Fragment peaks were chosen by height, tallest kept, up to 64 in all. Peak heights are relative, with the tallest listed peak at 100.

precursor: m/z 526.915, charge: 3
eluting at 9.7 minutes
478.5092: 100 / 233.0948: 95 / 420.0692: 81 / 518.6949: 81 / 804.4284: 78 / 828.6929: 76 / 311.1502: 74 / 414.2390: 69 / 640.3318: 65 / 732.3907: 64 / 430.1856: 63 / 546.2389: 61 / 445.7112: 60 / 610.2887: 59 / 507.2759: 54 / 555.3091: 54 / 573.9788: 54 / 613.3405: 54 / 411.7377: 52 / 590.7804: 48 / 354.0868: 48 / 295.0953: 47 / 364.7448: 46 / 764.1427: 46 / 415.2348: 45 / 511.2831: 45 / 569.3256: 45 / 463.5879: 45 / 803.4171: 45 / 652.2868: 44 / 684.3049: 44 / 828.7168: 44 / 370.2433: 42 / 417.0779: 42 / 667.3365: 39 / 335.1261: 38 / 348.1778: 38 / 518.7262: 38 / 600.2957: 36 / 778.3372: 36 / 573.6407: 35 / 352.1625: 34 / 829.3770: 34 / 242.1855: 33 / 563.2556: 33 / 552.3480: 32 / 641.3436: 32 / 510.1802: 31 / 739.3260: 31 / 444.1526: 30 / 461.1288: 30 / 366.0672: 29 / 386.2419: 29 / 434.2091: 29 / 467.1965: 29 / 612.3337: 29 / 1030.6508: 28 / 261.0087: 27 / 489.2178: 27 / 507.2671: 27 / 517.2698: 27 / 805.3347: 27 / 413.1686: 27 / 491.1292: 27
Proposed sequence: KLDGPEEAECTKTGT, good, 90%
Mods: none
Elemental formula: C64H107N17O27S
Monoisotopic mass: 1577.7243 Da
Intensity explained: 14%
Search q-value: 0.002
Observed mass: 1577.723 Da
Residues whose order the peaks leave open: K1-L2, D3-G4, E7-A8, T11-T15
Fragment ions:
478.5092: 100 "n/a" / 233.0948: 95 "n/a" / 420.0692: 81 "n/a" / 518.6949: 81 "n/a" / 804.4284: 78 "n/a" / 828.6929: 76 "n/a" / 311.1502: 74 "n/a" / 414.2390: 69 "b4" / 640.3318: 65 "b6" / 732.3907: 64 "n/a" / 430.1856: 63 "n/a" / 546.2389: 61 "n/a" / 445.7112: 60 "n/a" / 610.2887: 59 "y6" / 507.2759: 54 "y5" / 555.3091: 54 "n/a" / 573.9788: 54 "n/a" / 613.3405: 54 "n/a" / 411.7377: 52 "n/a" / 590.7804: 48 "n/a" / 354.0868: 48 "n/a" / 295.0953: 47 "n/a" / 364.7448: 46 "n/a" / 764.1427: 46 "n/a" / 415.2348: 45 "n/a" / 511.2831: 45 "b5" / 569.3256: 45 "n/a" / 463.5879: 45 "n/a" / 803.4171: 45 "n/a" / 652.2868: 44 "n/a" / 684.3049: 44 "n/a" / 828.7168: 44 "n/a" / 370.2433: 42 "n/a" / 417.0779: 42 "n/a" / 667.3365: 39 "n/a" / 335.1261: 38 "n/a" / 348.1778: 38 "n/a" / 518.7262: 38 "n/a" / 600.2957: 36 "n/a" / 778.3372: 36 "n/a" / 573.6407: 35 "n/a" / 352.1625: 34 "n/a" / 829.3770: 34 "n/a" / 242.1855: 33 "b2" / 563.2556: 33 "n/a" / 552.3480: 32 "n/a" / 641.3436: 32 "n/a" / 510.1802: 31 "n/a" / 739.3260: 31 "y7" / 444.1526: 30 "n/a" / 461.1288: 30 "n/a" / 366.0672: 29 "n/a" / 386.2419: 29 "a4" / 434.2091: 29 "n/a" / 467.1965: 29 "n/a" / 612.3337: 29 "a6" / 1030.6508: 28 "n/a" / 261.0087: 27 "n/a" / 489.2178: 27 "n/a" / 507.2671: 27 "n/a" / 517.2698: 27 "n/a" / 805.3347: 27 "n/a" / 413.1686: 27 "n/a" / 491.1292: 27 "n/a"

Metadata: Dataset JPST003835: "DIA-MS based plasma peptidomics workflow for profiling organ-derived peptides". Species of origin: Mus musculus. The sample: material: plasma; extract: endogenous peptide extract. Proteolytic digestion was not part of the sample preparation. The peptides were measured on timsTOF HT.